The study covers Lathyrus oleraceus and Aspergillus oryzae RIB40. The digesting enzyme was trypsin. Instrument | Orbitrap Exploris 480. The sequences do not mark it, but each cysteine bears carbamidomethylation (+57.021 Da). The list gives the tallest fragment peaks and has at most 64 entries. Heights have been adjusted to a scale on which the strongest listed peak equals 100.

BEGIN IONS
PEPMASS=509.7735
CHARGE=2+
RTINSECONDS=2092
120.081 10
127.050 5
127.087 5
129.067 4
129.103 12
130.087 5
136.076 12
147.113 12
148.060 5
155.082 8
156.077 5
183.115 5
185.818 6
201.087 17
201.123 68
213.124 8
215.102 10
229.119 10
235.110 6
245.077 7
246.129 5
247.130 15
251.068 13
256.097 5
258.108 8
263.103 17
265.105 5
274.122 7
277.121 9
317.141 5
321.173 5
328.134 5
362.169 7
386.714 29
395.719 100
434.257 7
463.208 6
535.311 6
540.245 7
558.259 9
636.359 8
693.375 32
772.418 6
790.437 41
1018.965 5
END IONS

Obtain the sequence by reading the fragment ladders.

The neutral mass calculated from the precursor m/z 509.7735 and charge 2+ is 1017.532 Da.

The y series is read from the C-terminus and starts from water plus a proton (19.018):
y1 147.113: +128.095 = K
y3 321.173: +174.060 = possibly S + S
y4 434.257: +113.084 = L/I
y5 535.311: +101.054 = T
y6 636.359: +101.048 = T
y7 693.375: +57.016 = G
y8 790.437: +97.062 = P
From the final y ion to the whole peptide (MH+): 228.10 = a gap that fits D + L/I, or E + V, or M + P, or N + N (order open)

These steps get as far as [228.10 Da]PGTTL[174.060 Da]K, leaving the gaps open. I and L are not distinguished.

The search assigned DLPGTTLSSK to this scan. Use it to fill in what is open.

The gap of 228.10 is DL, calculated 228.111.
The gap of 174.060 is SS, calculated 174.064.
Its calculated mass is 1017.534 Da, and the precursor gives 1017.532.

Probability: 0.99
Peak identities:
- 395.72: y8 2+
- 201.12: a2
- 790.44: y8
- 693.38: y7
- 386.71: y8-H2O 2+
- 129.10: y1-H2O
- 147.11: y1
- 229.12: b2
- 636.36: y6
- 155.08: int PG
- 434.26: y4
- 772.42: y8-H2O
- 535.31: y5
- 130.09: y1-NH3
- 321.17: y3
- 127.09: int PG-CO